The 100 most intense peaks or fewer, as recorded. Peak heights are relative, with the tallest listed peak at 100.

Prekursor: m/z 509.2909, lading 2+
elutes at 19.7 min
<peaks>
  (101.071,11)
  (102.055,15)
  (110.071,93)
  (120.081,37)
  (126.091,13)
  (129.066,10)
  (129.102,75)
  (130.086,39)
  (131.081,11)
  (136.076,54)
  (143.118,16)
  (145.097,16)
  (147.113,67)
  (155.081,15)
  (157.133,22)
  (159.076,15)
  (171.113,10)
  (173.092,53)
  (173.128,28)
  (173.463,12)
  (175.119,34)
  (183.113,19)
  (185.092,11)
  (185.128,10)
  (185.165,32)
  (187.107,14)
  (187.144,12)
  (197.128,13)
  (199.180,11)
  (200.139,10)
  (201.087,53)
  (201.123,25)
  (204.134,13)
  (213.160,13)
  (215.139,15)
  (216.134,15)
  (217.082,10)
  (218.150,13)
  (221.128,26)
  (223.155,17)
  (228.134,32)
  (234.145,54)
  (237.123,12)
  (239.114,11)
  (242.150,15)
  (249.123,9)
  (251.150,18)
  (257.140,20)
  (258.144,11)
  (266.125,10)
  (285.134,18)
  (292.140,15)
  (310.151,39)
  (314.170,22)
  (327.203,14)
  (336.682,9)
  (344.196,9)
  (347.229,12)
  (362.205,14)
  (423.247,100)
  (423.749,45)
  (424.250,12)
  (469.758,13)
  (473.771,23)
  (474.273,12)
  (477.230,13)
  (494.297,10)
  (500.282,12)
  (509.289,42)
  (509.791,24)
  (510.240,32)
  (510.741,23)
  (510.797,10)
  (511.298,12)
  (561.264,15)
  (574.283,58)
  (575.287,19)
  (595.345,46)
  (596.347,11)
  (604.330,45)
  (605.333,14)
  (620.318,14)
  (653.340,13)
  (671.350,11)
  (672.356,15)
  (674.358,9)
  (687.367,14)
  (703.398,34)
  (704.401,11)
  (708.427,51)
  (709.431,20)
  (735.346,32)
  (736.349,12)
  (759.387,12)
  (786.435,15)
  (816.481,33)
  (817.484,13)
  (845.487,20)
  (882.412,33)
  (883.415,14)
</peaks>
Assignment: ATHITFLSK [very strong]
Modifications: none; Elemental formula: C47H76N12O13; Calculated monoisotopic mass: 1016.5655 Da; Precursor mass error: +1.7 ppm; Intensity explained: 44%; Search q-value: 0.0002; Measured neutral mass: 1016.567 Da; Order taken from the database: none
Ion assignments: imm. H (110.071), imm. F (120.081), y1-H2O (129.102), y1-NH3 (130.086), a2 (145.097), y1 (147.113), b2-H2O (155.081), b2 (173.092), y2-H2O (216.134), y2 (234.145), b3-H2O (292.140), b3 (310.151), ITF-H2O internal (344.196), y3 (347.229), ITF internal (362.205), y7++ (423.247), y7++ 13C (423.749), y7++ 13C2 (424.250), y8++ (473.771), y8++ 13C (474.273), y4 (494.297), prec-H2O++ (500.282), prec++ (509.289), prec++ 13C (509.791), y5 (595.345), y5 13C (596.347), b6-H2O (653.340), b6 (671.350), y6 (708.427), y6 13C (709.431), y7 (845.487)

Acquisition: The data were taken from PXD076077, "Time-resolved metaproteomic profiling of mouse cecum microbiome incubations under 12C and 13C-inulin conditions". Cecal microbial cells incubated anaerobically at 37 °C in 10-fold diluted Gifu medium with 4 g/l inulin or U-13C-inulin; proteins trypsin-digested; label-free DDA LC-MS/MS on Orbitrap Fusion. Protease for the digest: trypsin. Precursors were fragmented using HCD; instrument: Orbitrap Fusion.